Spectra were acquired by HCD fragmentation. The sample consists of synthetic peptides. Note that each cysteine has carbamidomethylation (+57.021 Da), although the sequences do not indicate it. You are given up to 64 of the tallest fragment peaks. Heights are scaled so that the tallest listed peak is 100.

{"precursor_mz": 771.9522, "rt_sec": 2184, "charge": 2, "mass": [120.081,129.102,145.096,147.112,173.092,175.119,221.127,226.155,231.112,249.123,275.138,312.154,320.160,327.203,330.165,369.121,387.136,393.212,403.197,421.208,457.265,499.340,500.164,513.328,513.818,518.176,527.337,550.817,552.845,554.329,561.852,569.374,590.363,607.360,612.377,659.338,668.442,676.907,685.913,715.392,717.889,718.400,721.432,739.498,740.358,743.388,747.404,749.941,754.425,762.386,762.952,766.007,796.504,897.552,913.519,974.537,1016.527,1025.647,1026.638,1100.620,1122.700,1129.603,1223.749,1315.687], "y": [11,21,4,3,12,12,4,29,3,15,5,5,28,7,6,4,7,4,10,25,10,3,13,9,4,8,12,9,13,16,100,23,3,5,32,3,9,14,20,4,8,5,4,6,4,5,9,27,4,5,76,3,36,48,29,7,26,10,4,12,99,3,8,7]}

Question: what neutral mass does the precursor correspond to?
From (m/z − 1.00728) × 2 we get 1541.890 Da.

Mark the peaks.
175.119 y1 +R | 569.374 y5 | 668.442 y6 +V | 796.504 y8 +GA | 897.552 y9 +T | 1025.647 y10 +K | 513.328 y10++ | 1122.700 y11 +P | 561.852 y11++ | 1223.749 y12 +T | 612.377 y12++ | 685.913 y13++ +F | 721.432 y14++ +A | 173.092 b2 +TA | 320.160 b3 +F | 421.208 b4 +T | 747.404 b7 +PKT | 974.537 b10 +GAV | 552.845 y11-H2O++ | 676.907 y13-H2O++ | 403.197 b4-H2O | 145.096 a2 | 393.212 a4 | 762.952 parent-H2O++ | 221.127 internal FT-CO | 226.155 internal PK | 231.112 internal FT-H2O | 249.123 internal FT | 327.203 internal TPK | 554.329 internal PKTGAV | 120.081 immonium F

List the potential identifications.
TAFTPKTGAVPALIR
Certainty: 99%

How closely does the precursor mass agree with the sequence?
theoretical_mz=771.9538; error=-2.0 ppm.